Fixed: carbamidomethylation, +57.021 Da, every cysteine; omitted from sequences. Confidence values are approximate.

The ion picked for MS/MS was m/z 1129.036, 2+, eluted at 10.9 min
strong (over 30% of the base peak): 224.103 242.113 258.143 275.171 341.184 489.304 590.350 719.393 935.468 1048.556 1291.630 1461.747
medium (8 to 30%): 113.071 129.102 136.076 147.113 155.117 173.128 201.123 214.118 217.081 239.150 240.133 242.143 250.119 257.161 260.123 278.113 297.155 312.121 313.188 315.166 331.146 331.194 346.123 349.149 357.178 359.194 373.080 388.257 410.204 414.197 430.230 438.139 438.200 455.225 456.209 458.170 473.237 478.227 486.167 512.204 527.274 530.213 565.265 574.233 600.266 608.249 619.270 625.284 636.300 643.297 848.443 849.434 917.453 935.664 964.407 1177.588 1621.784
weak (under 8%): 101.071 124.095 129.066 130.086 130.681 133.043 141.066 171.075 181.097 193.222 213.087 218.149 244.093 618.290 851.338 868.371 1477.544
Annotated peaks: 101.071 = imm(Q), 129.102 = y1-18, 130.086 = y1-17, 133.043 = imm(C(cam)), 136.076 = imm(Y), 141.066 = b2-18, 147.113 = y1, 173.128 = int. TV-28, 201.123 = int. TV, 214.118 = int. VN, 217.081 = int. SE, 242.113 = b3-18, 244.093 = int. NE, 250.119 = int. NY-28, 257.161 = y2-18, 258.143 = y2-17, 260.123 = b3, 275.171 = y2, 278.113 = int. NY, 297.155 = int. TVN-18, 315.166 = int. TVN, 331.146 = int. CGL, 341.184 = b4-18, 346.123 = int. SEE, 357.178 = int. LNE, 359.194 = b4, 388.257 = y3, 414.197 = int. GLNE, 455.225 = b5-18, 456.209 = b5-17, 473.237 = b5, 478.227 = int. TVNY, 489.304 = y4, 590.350 = y5, 618.290 = b6-18, 619.270 = b6-17, 636.300 = b6, 719.393 = y6, 848.443 = y7, 917.453 = y8-18, 935.468 = y8, 1048.556 = y9, 1177.588 = y10, 1291.630 = y11, 1461.747 = y13, 1621.784 = y14
Peptide call: ASTVNYCGLNEISEETTIQK
Estimated probability: 0.99
Elemental formula: C94H153N25O37S | Theoretical neutral mass: 2256.0580 Da | Share of listed intensity explained: 70% | Bonds covered: 16 of 19 | Measured neutral mass: 2256.057 Da

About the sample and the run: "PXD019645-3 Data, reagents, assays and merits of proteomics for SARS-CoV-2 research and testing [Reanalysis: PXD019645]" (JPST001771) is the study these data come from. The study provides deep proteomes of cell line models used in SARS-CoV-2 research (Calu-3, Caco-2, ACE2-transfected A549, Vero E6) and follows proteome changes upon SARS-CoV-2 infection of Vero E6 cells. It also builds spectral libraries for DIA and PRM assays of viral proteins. Sample conditions: material: cells. The proteins were cleaved with trypsin. The experiment used Orbitrap Fusion Lumos as its mass spectrometer.